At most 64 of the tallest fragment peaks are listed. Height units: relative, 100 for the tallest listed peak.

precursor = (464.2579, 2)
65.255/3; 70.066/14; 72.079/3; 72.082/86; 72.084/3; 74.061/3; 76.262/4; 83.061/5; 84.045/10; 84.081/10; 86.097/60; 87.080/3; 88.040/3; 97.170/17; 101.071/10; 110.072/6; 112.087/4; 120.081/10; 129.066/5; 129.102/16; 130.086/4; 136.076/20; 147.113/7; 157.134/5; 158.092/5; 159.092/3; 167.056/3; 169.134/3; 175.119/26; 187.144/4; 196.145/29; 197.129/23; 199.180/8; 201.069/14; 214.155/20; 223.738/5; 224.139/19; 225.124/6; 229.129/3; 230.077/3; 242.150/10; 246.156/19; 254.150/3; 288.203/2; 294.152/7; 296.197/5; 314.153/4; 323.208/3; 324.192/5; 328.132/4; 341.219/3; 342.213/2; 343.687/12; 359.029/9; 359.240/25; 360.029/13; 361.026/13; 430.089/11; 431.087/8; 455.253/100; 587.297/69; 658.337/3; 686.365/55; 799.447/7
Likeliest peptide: QLVC[Nethylmaleimide]LAR (confidence 99%)
Mods: N-ethylmaleimide on C4 | Theoretical neutral mass: 926.5008 Da | Precursor mass error: +0.5 ppm | Matched intensity: 65% | Backbone bonds with an ion: 6 of 6 | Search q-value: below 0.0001 | Observed mass: 926.501 Da | Residues whose order the peaks leave open: none
Ion assignments: 72.082 imm(V), 84.045 imm(Q-NH3), 86.097 imm(L/I), 101.071 a1, 112.087 imm(R-NH3), 158.092 y1-NH3, 175.119 y1, 214.155 a2, 224.139 b2-H2O, 225.124 b2-NH3, 229.129 y2-NH3, 242.150 b2, 246.156 y2, 294.152 y4^2, 323.208 b3-H2O, 324.192 b3-NH3, 328.132 internal VC[Nethylmaleimide], 341.219 b3, 342.213 y3-NH3, 343.687 y5^2, 359.240 y3, 455.253 precursor-H2O^2, 587.297 y4, 686.365 y5, 799.447 y6

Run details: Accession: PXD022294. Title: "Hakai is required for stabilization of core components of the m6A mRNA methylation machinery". organism=Drosophila melanogaster. Recorded for this sample: strain: S2R+; material: cells; genotype: control knockdown (lacZ dsRNA). Protein digestion was performed with trypsin. Acquired on Q Exactive Plus with HCD.